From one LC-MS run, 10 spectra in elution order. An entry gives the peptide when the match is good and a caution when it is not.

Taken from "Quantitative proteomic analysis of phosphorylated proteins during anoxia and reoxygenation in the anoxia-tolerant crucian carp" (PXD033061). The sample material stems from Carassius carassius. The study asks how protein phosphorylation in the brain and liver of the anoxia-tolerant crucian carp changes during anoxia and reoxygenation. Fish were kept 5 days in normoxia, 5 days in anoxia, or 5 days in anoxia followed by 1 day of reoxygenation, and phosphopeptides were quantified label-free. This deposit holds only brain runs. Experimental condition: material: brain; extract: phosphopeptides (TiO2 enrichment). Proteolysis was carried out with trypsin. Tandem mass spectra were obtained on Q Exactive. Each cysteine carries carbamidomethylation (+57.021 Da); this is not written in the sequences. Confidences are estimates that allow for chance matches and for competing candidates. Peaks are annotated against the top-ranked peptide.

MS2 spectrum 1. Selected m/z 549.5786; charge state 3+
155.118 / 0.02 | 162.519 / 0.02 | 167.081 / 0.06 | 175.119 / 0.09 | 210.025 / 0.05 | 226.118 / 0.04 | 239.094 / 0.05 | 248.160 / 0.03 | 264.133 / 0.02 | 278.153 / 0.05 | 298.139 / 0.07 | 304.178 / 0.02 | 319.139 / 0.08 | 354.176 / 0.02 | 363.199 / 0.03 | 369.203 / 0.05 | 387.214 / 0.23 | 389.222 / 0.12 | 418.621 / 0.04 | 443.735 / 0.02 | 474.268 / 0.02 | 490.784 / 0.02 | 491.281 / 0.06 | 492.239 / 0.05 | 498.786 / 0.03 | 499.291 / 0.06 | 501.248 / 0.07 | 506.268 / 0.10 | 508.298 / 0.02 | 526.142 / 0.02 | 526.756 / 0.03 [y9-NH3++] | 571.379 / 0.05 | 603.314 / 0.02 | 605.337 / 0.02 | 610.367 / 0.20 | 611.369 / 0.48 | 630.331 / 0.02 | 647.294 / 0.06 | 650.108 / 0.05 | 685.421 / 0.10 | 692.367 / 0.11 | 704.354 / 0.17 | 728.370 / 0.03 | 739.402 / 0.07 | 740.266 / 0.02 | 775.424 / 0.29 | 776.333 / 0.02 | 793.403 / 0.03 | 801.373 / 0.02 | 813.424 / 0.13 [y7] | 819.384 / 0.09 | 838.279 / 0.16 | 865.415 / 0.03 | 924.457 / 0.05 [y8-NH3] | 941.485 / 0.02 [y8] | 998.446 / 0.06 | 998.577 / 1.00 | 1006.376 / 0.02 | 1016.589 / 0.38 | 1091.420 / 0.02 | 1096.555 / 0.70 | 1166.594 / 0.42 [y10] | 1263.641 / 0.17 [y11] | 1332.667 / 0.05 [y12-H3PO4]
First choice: ESS[Phospho]PPQQPHDVFAK
Match probability: 70%
Could also be: ES[Phospho]SPPQQPHDVFAK [15%]
Too few site-determining ions to place the modification firmly.

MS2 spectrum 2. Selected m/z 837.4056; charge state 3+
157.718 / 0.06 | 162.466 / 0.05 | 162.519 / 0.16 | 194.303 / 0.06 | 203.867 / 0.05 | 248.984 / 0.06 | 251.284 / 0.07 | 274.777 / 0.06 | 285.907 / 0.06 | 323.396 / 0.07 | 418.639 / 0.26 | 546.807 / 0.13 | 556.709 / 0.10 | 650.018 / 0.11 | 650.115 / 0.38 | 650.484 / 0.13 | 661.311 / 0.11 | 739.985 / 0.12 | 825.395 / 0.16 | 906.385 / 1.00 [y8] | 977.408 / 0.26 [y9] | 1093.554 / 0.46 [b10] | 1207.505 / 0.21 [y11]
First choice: KLTPGQDPQQPITEAPSSEESDR
Match probability: 60%

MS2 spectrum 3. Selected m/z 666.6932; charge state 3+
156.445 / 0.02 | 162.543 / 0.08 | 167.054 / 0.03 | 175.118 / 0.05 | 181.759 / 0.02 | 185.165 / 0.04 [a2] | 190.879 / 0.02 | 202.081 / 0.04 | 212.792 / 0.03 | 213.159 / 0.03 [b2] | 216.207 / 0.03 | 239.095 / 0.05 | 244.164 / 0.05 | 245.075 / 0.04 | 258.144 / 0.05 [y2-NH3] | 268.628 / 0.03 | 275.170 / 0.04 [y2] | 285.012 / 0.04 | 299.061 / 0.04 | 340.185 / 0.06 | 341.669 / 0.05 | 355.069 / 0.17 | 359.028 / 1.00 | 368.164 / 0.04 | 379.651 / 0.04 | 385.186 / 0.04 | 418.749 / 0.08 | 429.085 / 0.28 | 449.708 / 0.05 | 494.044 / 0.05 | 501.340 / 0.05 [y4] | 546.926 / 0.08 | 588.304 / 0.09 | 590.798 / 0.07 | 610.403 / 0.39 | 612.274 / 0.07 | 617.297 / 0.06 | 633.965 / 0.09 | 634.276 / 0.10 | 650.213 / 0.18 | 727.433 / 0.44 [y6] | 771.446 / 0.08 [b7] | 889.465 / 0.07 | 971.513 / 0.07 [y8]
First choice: VLVHPPQAGQDEPELIQK
Match probability: 90%
Mass error: -0.2 ppm
Matched intensity: 18%

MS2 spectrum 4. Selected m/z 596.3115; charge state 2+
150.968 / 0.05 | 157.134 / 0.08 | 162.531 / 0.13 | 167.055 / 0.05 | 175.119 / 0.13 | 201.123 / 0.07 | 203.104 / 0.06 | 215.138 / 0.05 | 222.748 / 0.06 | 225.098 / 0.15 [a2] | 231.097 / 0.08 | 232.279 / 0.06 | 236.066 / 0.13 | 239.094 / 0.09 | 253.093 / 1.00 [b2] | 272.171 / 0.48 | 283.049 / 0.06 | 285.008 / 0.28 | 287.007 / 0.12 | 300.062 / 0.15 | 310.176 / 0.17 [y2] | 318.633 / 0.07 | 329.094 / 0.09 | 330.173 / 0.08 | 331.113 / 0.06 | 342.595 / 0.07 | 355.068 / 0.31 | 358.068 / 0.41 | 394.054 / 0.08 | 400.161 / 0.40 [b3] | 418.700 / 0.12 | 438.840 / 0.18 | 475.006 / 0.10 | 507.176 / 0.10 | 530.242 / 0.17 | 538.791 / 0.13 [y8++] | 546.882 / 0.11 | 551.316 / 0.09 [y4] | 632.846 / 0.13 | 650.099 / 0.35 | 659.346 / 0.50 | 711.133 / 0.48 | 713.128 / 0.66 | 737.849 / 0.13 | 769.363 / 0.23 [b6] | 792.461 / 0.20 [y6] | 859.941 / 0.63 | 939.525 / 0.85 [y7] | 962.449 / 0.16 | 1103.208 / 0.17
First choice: DHFLQQLYK
Match probability: 99%
Mass error: +0.0 ppm
Matched intensity: 31%

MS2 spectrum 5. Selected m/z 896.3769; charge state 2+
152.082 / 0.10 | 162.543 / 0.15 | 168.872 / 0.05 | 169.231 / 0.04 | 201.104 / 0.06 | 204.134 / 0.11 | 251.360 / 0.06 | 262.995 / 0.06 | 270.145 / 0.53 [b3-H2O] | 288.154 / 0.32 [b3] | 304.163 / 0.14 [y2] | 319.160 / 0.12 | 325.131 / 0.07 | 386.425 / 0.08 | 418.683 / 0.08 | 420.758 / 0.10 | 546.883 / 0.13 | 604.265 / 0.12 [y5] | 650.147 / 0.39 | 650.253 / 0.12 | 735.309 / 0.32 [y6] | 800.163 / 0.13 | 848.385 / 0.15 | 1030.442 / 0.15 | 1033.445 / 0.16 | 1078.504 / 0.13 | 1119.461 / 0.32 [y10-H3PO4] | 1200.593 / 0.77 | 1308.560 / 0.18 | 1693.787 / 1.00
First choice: SSLVSTSS[Phospho]LDMGQDER
Match probability: 50%
Could also be: SSLVSTS[Phospho]SLDMGQDER [35%]
Too few site-determining ions to place the modification firmly.

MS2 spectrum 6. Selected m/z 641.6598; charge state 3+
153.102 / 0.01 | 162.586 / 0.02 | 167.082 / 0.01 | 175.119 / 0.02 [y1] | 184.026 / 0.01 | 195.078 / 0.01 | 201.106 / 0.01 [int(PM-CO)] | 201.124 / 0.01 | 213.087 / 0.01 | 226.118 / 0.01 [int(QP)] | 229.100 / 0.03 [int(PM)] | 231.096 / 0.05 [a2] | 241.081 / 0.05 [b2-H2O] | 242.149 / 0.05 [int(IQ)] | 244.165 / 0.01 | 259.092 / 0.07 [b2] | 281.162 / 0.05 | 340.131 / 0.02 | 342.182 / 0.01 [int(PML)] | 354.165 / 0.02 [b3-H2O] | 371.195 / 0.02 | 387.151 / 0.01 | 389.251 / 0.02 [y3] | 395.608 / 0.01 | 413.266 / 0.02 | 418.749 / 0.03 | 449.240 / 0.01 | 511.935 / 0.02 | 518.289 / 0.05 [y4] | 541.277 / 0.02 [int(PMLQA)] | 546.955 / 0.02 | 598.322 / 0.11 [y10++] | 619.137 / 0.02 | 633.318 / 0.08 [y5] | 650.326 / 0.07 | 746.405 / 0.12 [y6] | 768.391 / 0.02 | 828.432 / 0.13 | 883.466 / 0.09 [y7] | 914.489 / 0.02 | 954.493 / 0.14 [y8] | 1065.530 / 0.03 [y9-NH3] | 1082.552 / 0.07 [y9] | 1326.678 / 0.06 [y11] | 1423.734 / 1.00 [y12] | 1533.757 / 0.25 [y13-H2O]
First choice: EEIQPMLQAHLDELTR
Match probability: 99%
Mass error: +0.4 ppm
Matched intensity: 81%

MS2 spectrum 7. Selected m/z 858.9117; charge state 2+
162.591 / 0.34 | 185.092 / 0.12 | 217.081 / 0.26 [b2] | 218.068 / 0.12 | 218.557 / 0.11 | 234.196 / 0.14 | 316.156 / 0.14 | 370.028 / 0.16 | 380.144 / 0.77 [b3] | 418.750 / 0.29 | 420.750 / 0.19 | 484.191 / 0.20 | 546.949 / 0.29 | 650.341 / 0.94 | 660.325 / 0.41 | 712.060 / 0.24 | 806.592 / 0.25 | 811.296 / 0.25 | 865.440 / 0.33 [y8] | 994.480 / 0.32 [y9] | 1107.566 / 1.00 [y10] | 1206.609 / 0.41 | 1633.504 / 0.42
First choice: SEYMVIEEGINSAFK
Match probability: 90%
Mass error: +0.7 ppm
Matched intensity: 35%

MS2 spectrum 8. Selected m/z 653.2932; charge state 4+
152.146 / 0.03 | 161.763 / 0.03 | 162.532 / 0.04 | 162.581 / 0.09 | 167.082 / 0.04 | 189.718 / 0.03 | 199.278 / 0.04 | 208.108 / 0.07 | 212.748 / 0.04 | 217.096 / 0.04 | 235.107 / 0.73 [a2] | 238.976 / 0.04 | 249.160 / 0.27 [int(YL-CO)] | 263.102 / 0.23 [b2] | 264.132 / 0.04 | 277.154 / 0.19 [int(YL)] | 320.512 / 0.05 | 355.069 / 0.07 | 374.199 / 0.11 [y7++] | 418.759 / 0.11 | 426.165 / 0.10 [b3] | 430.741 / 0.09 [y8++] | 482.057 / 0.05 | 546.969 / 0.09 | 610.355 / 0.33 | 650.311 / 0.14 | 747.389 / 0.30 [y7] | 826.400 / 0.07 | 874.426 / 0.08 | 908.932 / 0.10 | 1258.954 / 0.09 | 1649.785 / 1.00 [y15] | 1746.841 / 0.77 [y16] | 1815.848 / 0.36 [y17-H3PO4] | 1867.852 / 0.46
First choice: DFYLASS[Phospho]PPDSFLDDLPAHHSAK
Match probability: 60%
Could also be: DFYLAS[Phospho]SPPDSFLDDLPAHHSAK [20%]; DFYLASSPPDS[Phospho]FLDDLPAHHSAK [10%]
Too few site-determining ions to place the modification firmly.

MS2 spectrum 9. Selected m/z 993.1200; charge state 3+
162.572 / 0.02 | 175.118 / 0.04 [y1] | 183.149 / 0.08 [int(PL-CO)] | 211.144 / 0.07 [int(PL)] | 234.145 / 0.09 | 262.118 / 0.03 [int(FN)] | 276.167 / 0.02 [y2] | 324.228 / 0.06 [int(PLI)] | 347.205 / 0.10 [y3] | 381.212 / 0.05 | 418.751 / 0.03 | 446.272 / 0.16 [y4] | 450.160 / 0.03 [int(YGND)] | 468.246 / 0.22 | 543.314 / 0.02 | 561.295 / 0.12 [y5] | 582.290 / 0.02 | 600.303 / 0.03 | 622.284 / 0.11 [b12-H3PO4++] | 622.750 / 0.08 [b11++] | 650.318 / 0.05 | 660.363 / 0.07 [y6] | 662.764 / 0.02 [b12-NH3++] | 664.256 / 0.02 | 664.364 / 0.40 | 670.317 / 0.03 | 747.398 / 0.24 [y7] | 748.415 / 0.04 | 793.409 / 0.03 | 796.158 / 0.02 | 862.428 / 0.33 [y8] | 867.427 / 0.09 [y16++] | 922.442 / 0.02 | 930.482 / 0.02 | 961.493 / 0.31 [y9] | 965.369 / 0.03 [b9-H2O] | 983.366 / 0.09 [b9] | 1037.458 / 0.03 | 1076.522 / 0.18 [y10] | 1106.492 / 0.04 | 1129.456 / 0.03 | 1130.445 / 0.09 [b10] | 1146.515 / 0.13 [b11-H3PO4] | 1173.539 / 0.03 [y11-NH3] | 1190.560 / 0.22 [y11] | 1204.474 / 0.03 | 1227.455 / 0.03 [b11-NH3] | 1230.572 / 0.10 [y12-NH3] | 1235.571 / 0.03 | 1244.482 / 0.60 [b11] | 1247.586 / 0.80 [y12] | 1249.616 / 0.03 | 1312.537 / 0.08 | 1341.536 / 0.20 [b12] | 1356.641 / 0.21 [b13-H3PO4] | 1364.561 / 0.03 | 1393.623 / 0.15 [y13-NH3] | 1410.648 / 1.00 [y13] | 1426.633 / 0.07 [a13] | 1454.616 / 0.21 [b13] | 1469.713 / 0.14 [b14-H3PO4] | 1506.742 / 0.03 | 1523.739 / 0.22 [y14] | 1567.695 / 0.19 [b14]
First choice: DKAS[Phospho]PSSTEFNPLIYGNDVDSVDVATR
Match probability: 80%
Could also be: DKASPS[Phospho]STEFNPLIYGNDVDSVDVATR [10%]; DKASPSS[Phospho]TEFNPLIYGNDVDSVDVATR [10%]
Too few site-determining ions to place the modification firmly.

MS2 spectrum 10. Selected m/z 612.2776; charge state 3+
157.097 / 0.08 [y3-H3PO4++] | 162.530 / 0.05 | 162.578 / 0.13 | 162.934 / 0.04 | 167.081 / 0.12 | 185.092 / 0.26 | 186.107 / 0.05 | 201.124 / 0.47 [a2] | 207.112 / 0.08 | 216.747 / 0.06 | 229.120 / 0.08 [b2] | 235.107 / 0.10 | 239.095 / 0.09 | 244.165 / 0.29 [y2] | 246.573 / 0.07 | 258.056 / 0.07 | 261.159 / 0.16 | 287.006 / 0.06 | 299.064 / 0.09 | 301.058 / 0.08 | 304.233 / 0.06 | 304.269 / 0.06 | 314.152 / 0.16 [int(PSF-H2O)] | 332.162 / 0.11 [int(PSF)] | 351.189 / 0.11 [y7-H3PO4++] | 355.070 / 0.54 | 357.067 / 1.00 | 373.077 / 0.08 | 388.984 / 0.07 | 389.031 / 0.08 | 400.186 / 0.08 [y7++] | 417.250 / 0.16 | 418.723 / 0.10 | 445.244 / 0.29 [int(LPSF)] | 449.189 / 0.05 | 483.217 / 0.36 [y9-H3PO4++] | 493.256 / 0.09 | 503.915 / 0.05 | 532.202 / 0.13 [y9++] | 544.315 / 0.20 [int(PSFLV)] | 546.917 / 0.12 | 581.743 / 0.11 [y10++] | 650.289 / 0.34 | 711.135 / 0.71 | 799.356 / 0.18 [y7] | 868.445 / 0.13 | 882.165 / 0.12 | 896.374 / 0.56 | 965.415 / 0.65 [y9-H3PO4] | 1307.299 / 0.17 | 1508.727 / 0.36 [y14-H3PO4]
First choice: DLPSFLVPS[Phospho]PPHGS[Phospho]PK
Match probability: 90%
Mass error: +0.3 ppm
Matched intensity: 38%